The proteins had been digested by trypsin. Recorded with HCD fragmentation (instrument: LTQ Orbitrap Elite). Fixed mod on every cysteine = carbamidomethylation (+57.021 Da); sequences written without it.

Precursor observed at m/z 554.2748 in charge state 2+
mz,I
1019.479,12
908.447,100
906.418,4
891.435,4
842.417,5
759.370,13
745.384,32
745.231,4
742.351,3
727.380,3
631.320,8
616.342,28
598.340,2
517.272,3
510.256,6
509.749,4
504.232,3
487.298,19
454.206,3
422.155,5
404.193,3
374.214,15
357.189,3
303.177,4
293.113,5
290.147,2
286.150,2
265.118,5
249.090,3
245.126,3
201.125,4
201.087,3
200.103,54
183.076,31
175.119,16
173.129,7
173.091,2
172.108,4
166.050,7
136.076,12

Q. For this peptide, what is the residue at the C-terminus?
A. Arginine (R)

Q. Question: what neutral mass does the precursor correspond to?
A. 1106.535 Da, obtained as 2 × (m/z − 1.00728).

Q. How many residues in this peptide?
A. Residue count: 9.

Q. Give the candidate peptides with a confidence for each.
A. AQYEEIAQR 0.99

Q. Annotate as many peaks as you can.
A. 175.119 y1, 303.177 y2, 374.214 y3, 487.298 y4, 616.342 y5, 745.384 y6, 908.447 y7, 200.103 b2, 286.150 y2-NH3, 357.189 y3-NH3, 727.380 y6-H2O, 1019.479 y8-NH3, 509.749 y8-H2O^2, 183.076 b2-NH3, 172.108 a2, 265.118 int(YE-CO), 293.113 int(YE), 422.155 int(YEE), 136.076 imm. Y

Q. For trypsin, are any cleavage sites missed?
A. Missed cleavages: none.

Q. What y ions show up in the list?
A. y1, y2, y3, y4, y5, y6 and y7.

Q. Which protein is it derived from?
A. Keratin, type II cytoskeletal 6A (KRT6A, P02538), residues 339 to 347; it is shared, with other genes numbering 5.

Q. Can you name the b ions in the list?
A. b2.